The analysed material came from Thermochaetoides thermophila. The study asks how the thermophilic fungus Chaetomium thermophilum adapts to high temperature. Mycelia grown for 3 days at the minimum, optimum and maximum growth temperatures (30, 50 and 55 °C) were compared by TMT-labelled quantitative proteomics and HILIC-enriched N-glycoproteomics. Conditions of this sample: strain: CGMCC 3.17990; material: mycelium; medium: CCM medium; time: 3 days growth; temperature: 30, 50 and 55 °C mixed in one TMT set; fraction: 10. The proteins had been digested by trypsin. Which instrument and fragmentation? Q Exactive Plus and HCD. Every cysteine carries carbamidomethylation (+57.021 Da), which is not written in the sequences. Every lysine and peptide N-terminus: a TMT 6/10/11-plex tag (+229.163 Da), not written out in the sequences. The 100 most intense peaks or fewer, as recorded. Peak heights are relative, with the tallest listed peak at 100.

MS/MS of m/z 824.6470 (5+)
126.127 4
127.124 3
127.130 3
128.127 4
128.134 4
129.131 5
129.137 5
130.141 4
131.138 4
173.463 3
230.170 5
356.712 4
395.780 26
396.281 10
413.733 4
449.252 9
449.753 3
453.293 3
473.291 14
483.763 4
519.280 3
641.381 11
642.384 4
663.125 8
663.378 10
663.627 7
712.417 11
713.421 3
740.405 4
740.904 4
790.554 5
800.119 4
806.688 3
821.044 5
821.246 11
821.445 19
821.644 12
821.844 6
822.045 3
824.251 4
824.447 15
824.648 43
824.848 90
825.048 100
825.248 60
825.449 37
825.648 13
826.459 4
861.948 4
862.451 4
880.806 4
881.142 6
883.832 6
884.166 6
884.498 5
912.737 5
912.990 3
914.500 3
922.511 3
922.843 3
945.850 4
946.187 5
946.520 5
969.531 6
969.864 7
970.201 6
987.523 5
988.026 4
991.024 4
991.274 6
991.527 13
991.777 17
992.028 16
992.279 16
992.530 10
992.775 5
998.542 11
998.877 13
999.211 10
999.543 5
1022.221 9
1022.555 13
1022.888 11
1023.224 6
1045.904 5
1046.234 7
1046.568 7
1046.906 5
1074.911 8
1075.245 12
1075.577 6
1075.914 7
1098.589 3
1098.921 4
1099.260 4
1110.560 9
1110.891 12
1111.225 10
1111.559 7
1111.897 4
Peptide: TAAPAANASAASAADKPKDQDASEESADGKK
Probability correct: 0.99
Calculated monoisotopic mass: 4118.2106 Da; Mass error: -2.9 ppm; Matched intensity: 74%; Organism: Chaetomium thermophilum; Order not shown by the fragments: T1-A3, P4-A5, A14-D15, P17-D19, Q20-D21, A22-A27, G29-K31
Fragment ions: 790.554 is y_3, 395.780 is y_3²⁺, 453.293 is y_4²⁺, 740.405 is y_10²⁺, 861.948 is y_12²⁺, 883.832 is y_16³⁺, 945.850 is y_18³⁺, 969.531 is y_19³⁺, 998.542 is y_20³⁺, 1022.221 is y_21³⁺, 1045.904 is y_22³⁺, 1074.911 is y_23³⁺, 1098.589 is y_24³⁺, 473.291 is b_3, 641.381 is b_5, 712.417 is b_6, 914.500 is b_16²⁺, 880.806 is b_21³⁺, 1110.560 is b_28³⁺, 821.044 is p-H2O⁵⁺, 821.246 is p-NH3⁵⁺, 824.648 is p⁵⁺, 230.170 is tag ion, 126.127 is reporter, 127.124 is reporter, 127.130 is reporter, 128.127 is reporter, 128.134 is reporter, 129.131 is reporter, 129.137 is reporter, 130.141 is reporter, 131.138 is reporter, 396.281 is y_3²⁺ M+1, 642.384 is b_5 M+1, 713.421 is b_6 M+1, 740.904 is y_10²⁺ M+1, 821.445 is p-NH3⁵⁺ M+1, 821.644 is p-NH3⁵⁺ M+2, 821.844 is p-NH3⁵⁺ M+3, 824.848 is p⁵⁺ M+1, 825.048 is p⁵⁺ M+2, 825.248 is p⁵⁺ M+3, 862.451 is y_12²⁺ M+1, 881.142 is b_21³⁺ M+1, 884.166 is y_16³⁺ M+1, 884.498 is y_16³⁺ M+2, 946.187 is y_18³⁺ M+1, 946.520 is y_18³⁺ M+2, 969.864 is y_19³⁺ M+1, 970.201 is y_19³⁺ M+2, 998.877 is y_20³⁺ M+1, 999.211 is y_20³⁺ M+2, 999.543 is y_20³⁺ M+3, 1022.555 is y_21³⁺ M+1, 1022.888 is y_21³⁺ M+2, 1023.224 is y_21³⁺ M+3, 1046.234 is y_22³⁺ M+1, 1046.568 is y_22³⁺ M+2, 1046.906 is y_22³⁺ M+3, 1075.245 is y_23³⁺ M+1, 1075.577 is y_23³⁺ M+2, 1075.914 is y_23³⁺ M+3, 1098.921 is y_24³⁺ M+1, 1099.260 is y_24³⁺ M+2, 1110.891 is b_28³⁺ M+1, 1111.225 is b_28³⁺ M+2, 1111.559 is b_28³⁺ M+3